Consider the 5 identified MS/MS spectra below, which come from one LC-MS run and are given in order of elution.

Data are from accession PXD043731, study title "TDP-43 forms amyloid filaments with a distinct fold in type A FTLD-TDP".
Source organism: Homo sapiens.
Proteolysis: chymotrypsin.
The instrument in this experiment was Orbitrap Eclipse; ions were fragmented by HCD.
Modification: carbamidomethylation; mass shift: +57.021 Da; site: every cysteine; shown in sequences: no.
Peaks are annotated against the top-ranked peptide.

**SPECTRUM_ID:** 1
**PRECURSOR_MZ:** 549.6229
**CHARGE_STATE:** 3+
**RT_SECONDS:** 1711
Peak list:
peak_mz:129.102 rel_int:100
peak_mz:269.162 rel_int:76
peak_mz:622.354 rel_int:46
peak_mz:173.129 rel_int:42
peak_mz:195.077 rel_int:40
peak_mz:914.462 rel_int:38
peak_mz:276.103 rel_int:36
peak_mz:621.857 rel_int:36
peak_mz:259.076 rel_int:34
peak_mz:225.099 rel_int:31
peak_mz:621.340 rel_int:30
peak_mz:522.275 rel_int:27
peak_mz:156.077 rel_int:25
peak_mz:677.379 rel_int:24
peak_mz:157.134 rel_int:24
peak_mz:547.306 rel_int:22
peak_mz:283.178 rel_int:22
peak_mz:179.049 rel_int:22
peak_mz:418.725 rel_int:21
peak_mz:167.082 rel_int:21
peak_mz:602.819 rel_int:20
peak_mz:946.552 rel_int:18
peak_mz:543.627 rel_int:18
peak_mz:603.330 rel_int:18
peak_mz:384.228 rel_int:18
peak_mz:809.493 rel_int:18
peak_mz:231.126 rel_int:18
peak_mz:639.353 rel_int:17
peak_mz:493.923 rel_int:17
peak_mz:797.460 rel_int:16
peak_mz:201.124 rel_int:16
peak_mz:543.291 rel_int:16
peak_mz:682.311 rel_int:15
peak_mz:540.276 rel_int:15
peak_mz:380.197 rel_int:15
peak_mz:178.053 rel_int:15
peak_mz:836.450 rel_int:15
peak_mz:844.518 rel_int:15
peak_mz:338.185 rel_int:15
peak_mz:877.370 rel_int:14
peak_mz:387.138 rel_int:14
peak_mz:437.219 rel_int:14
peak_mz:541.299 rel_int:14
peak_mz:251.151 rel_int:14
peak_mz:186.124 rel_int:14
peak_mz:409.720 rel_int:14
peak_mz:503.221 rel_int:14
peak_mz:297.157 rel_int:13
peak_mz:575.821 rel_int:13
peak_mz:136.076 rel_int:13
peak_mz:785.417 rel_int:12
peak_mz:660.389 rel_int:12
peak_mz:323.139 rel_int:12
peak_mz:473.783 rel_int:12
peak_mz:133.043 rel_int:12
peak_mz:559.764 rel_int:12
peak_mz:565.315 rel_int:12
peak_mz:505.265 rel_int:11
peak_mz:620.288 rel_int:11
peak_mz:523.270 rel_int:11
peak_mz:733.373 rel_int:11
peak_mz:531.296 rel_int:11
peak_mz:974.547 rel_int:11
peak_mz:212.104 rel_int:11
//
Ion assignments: y2 +HL 269.162; y7 809.493; y8 +H 946.552; y8++ 473.783; y11++ +PAQ 621.857; b2 +QM(+15.99) 276.103; y2-H2O 251.151; b2-CH4SO 212.104; b2-NH3 259.076; b3-NH3 387.138; b4-CH4SO 437.219; b8-NH3 877.370; b9-H2O++ 503.221; b10-H2O++ 559.764; parent-H2O+++ 543.291; internal QPA 297.157; parent-H2O+++ isotope 543.627; y11++ isotope 622.354
Candidates, best first:
1. QM(+15.99)QPAQHGEIIKHL selected as M+1 [90%]
PTMs: oxidation on M2; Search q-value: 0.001

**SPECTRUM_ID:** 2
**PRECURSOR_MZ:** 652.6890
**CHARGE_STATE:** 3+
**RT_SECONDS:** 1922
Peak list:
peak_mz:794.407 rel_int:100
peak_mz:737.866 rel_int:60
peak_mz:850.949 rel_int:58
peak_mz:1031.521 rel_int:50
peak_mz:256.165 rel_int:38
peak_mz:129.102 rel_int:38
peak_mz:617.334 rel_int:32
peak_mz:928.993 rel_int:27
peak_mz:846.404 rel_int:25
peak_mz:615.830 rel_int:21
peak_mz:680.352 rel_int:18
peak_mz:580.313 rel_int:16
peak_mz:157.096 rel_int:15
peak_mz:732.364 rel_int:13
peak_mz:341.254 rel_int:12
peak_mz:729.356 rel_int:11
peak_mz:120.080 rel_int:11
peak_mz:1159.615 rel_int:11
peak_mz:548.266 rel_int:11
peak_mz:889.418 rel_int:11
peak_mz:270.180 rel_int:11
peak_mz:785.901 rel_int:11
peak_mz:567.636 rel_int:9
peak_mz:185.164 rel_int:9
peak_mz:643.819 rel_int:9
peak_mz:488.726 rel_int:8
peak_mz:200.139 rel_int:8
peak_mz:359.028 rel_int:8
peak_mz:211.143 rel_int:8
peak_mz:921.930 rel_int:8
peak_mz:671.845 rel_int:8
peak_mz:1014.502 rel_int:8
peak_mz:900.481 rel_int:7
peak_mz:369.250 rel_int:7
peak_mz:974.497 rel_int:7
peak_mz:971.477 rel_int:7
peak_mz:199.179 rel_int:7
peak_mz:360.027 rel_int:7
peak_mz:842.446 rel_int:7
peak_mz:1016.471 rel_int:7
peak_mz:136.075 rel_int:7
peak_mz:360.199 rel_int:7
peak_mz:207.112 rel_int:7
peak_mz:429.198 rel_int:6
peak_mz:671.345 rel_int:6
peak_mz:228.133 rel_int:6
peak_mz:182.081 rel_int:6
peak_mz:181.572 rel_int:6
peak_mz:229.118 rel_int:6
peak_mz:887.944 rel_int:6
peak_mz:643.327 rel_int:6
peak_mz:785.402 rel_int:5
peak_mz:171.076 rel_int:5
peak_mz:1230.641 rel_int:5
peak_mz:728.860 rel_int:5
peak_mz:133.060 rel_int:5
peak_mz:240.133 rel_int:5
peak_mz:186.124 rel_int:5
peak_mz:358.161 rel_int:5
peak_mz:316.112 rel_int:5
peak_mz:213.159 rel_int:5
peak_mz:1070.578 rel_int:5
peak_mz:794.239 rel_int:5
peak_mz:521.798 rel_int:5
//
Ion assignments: y3 +QGR 360.199; y6 +GTV 617.334; y7 +D 732.364; y8 +N 846.404; y9 +K 974.497; y10 +G 1031.521; y11 +K 1159.615; y11++ 580.313; y12++ +A 615.830; y13++ +E 680.352; y14++ +D 737.866; y15++ +L 794.407; y16++ +I 850.949; y16+++ 567.636; y17++ +V 900.481; y18++ +G 928.993; b2 +VG 157.096; b3 +V 256.165; b4 +I 369.250; y10-NH3 1014.502; y13-H2O++ 671.345; y14-H2O++ 728.860; y14-NH3++ 729.356; y15-H2O++ 785.402; y15-NH3++ 785.901; a2 129.102; a4 341.254; internal VI-CO 185.164; internal KG 186.124; internal AK 200.139; internal VI 213.159; internal VQ 228.133; internal LD 229.118; internal GVI 270.180; internal DEA 316.112; internal LDE 358.161; internal LDEA 429.198; y13-H2O++ isotope 671.845
Candidates, best first:
1. VGVILDEAKGKNDGTVQGR [99%]
PTMs: none; Precursor mass error: +0.8 ppm; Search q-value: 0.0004; Specificity: one end was not made by the enzyme

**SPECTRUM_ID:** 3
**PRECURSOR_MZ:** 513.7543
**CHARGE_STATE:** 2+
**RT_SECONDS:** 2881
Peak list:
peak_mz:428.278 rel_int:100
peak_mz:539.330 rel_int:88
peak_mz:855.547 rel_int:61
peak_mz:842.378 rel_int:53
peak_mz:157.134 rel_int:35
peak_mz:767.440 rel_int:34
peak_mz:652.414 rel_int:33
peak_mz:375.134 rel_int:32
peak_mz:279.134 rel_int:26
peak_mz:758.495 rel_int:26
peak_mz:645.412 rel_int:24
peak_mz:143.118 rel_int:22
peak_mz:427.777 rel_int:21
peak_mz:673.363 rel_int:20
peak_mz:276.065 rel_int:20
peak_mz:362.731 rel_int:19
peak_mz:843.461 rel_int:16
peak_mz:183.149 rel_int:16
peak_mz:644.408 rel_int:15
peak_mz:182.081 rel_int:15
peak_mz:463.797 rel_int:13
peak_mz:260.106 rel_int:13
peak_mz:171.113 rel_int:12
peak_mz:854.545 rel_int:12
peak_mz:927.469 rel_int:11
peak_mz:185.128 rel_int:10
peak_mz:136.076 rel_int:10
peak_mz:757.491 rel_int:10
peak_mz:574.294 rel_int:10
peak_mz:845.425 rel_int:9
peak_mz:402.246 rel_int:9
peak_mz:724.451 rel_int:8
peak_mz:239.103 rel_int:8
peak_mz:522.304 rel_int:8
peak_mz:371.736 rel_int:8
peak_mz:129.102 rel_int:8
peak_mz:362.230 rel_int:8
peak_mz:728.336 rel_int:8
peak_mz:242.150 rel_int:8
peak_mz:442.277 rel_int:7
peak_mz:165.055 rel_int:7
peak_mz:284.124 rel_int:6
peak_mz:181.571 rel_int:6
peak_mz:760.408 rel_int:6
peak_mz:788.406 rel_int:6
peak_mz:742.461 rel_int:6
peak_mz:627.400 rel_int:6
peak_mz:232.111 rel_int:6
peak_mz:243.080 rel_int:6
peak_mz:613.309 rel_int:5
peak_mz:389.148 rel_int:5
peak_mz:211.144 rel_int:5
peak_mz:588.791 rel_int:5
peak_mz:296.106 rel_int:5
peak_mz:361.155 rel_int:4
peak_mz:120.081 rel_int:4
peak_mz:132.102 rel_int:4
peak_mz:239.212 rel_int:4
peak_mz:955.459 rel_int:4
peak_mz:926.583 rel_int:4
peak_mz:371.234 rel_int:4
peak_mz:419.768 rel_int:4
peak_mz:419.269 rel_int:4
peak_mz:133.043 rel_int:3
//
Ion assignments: y1 +Y 182.081; y2 +G 239.103; y5 +RFA 613.309; y6 +D 728.336; y7 +N 842.378; y8 +L 955.459; b2 +AL 185.128; b7 788.406; b8 +G 845.425; a2 157.134; a7 760.408; immonium F 120.081; immonium Y 136.076
Candidates, best first:
1. ALNDRFAGY [99%]
PTMs: none; Precursor mass error: +1.0 ppm; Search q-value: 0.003; Specificity: one end was not made by the enzyme

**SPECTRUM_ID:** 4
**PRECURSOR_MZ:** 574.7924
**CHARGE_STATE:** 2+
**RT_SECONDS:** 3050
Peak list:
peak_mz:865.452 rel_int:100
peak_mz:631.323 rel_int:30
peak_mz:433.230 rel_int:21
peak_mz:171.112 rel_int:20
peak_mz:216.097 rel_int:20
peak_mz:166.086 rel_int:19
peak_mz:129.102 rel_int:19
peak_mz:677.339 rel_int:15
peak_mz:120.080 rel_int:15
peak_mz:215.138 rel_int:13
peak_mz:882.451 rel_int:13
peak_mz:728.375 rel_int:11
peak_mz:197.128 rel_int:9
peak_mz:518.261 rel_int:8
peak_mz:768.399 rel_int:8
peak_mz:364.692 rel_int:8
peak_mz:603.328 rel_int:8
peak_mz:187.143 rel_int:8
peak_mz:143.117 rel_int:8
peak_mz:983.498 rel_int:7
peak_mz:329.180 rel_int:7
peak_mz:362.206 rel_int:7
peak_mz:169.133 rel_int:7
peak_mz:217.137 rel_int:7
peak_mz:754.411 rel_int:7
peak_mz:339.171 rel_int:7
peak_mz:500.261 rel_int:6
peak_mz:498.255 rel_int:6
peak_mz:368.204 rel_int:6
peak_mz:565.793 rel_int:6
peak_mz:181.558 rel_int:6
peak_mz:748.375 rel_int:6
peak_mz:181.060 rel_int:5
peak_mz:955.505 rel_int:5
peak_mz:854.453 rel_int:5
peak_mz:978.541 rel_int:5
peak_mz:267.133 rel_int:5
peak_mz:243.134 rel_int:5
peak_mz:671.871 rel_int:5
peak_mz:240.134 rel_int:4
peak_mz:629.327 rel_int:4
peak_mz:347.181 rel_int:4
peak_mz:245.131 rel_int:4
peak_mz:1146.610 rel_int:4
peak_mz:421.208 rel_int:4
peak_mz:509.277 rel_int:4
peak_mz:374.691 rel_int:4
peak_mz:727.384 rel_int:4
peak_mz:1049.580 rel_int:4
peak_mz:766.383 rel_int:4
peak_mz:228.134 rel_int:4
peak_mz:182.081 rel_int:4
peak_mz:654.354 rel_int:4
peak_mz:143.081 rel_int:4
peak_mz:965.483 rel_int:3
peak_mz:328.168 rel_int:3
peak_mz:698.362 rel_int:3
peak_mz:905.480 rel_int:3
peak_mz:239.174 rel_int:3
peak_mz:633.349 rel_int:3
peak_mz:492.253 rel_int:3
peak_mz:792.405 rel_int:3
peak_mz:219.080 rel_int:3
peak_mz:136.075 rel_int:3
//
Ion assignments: y1 +F 166.086; y2 +T 267.133; y4 +PG 421.208; y5 +P 518.261; b2 +ML 245.131; b5 +RTE 631.323; b6 +P 728.375; b6++ 364.692; b8 +PG 882.451; b9 +T 983.498; b9++ 492.253; b9-H2O 965.483; a2 217.137; a5 603.328; a8 854.453; a9 955.505; immonium F 120.080
Candidates, best first:
1. MLRTEPPGTF [99%]
PTMs: none; Precursor mass error: +0.6 ppm; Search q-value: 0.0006; Specificity: one end was not made by the enzyme

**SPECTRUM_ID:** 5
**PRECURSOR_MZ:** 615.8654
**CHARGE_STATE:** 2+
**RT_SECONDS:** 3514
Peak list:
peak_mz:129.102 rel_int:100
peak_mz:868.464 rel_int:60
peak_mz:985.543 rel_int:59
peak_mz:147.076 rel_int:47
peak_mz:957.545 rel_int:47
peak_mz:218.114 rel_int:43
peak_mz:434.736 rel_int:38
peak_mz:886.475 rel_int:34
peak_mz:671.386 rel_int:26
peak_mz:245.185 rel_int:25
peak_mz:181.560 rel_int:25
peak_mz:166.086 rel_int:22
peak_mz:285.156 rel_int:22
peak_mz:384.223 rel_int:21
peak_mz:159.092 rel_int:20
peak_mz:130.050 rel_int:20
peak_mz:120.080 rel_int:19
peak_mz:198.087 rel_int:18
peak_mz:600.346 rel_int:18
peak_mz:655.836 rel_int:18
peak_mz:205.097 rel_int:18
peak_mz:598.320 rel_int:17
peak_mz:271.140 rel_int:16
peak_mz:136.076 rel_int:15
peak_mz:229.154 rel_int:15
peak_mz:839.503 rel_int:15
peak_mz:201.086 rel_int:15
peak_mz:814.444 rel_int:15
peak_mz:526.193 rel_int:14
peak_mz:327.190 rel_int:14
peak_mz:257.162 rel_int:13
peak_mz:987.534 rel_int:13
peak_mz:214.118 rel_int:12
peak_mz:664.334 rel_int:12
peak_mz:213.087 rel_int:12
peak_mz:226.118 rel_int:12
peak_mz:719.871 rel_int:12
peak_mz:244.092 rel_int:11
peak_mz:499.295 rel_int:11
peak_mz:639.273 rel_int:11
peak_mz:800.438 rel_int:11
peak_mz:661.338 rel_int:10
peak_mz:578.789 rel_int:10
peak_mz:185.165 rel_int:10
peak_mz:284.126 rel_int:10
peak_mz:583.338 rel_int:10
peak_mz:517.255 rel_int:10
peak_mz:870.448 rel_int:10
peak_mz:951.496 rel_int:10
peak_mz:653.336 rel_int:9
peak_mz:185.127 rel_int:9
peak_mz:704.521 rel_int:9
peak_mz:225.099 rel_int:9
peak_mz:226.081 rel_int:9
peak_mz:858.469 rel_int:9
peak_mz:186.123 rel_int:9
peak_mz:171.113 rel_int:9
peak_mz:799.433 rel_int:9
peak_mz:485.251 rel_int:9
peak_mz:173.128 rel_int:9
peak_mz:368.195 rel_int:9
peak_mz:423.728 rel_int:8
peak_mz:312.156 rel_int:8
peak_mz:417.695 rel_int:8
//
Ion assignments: y2 +IL 245.185; b4 499.295; b5 +T 600.346; b6 +A 671.386; b7 +Q 799.433; b8 +S 886.475; b9 +V 985.543; b6-H2O++ 327.190; b8-H2O 868.464; b8-H2O++ 434.736; a9 957.545; b7 isotope 800.438
Candidates, best first:
1. RQITTAQSVIL selected as M+1 [99%]
PTMs: none; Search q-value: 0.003